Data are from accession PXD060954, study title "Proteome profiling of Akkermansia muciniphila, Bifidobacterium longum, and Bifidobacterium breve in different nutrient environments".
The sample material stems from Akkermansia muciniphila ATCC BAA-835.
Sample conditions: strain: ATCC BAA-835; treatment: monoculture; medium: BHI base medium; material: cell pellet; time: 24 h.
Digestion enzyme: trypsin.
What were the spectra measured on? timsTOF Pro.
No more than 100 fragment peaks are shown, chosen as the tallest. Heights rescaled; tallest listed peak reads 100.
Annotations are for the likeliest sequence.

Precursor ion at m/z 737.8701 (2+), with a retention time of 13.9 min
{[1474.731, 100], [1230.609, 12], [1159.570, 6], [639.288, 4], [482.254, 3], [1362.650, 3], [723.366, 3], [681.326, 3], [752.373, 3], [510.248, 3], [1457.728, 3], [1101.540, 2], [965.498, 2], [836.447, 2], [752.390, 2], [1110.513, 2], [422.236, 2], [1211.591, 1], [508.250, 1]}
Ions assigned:
y4	422.24
a5	482.25
b5	510.25
b6	639.29
y13++	681.33
y7	723.37
b7	752.37
y8	836.45
y9	965.50
b11	1110.51
y11	1159.57
y12	1230.61
precursor	1474.73
Best candidate: LMAGHELATEGFAK - 0.99
Mods: none
Molecular formula: C65H103N17O20S
Intensity explained: 92%
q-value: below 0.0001
Protein match: Adenylosuccinate lyase (Amuc_1941, B2UNN8)
Protein positions: 260-273
Observed mass: 1473.726 Da